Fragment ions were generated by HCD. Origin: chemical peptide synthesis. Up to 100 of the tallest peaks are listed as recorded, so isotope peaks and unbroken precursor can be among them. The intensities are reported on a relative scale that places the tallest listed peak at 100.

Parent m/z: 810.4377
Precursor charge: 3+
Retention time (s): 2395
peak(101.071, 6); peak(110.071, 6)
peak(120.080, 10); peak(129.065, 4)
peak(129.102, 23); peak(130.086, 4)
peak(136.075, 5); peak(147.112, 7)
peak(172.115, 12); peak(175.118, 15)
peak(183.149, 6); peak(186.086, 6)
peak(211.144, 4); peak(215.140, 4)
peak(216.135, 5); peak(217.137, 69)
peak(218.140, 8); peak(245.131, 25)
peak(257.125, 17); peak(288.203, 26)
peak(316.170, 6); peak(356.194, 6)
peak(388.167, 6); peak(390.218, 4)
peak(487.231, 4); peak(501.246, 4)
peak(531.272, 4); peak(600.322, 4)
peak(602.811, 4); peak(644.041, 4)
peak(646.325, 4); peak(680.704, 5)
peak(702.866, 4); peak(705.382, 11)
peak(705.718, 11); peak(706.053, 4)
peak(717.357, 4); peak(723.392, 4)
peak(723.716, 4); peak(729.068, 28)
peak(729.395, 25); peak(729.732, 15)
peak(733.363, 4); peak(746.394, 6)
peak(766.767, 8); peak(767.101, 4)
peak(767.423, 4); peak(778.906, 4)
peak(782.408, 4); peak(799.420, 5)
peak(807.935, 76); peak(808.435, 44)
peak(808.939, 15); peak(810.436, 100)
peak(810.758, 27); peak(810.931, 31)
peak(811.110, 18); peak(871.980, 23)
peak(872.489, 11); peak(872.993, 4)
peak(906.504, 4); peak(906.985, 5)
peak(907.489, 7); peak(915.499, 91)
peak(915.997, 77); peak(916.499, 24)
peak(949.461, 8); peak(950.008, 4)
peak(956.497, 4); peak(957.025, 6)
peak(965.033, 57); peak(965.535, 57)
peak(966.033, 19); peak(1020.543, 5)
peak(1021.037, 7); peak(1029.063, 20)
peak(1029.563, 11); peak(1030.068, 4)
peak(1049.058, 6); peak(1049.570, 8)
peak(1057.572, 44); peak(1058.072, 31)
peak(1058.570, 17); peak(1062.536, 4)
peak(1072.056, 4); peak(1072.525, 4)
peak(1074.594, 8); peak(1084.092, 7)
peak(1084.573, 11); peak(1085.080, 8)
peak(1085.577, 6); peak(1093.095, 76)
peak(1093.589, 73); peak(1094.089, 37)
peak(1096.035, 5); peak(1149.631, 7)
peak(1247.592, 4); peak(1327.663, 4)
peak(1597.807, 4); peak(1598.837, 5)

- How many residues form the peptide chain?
  A total of 22 residues.

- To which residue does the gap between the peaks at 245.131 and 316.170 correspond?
  The gap equals 71.039 and corresponds to alanine (A), which has a residue mass of 71.037.

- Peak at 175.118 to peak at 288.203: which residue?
  The residue mass of leucine or isoleucine (L/I) is 113.084, which matches the gap of 113.085.

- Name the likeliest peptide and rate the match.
  MIAGQVSKPLLSVRSEMNAELR (confidence 0.99)

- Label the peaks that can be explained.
  101.071: Imm-Q, 129.065: int AG, 175.118: y1+, 183.149: int PL-CO, 186.086: int GQ, 211.144: int PL, 216.135: int SK, 217.137: a2+, 218.140: a2+ 13C, 245.131: b2+, 257.125: int AGQ, 288.203: y2+, 316.170: b3+, 356.194: int AGQV, 501.246: b5+, 600.322: b6+, 602.811: y10++, 646.325: y11++, 702.866: y12++, 705.382: y19+++, 705.718: y19+++ 13C, 706.053: y19+++ 13C2, 729.068: y20+++, 733.363: y6+, 799.420: y14-NH3++, 807.935: y14++, 808.435: y14++ 13C, 808.939: y14++ 13C2, 810.436: prec+++, 871.980: y15++, 872.489: y15++ 13C, 872.993: y15++ 13C2, 906.985: y16-NH3++, 907.489: y16-NH3++ 13C, 915.499: y16++, 915.997: y16++ 13C, 916.499: y16++ 13C2, 965.033: y17++, 965.535: y17++ 13C, 966.033: y17++ 13C2, 1020.543: y18-NH3++, 1021.037: y18-NH3++ 13C, 1029.063: y18++, 1029.563: y18++ 13C, 1030.068: y18++ 13C2, 1049.058: y19-NH3++, 1057.572: y19++, 1058.072: y19++ 13C, 1058.570: y19++ 13C2, 1084.092: y20-H2O++, 1084.573: y20-NH3++, 1085.080: y20-NH3++ 13C, 1085.577: y20-NH3++ 13C2, 1093.095: y20++, 1093.589: y20++ 13C, 1094.089: y20++ 13C2, 1149.631: y21++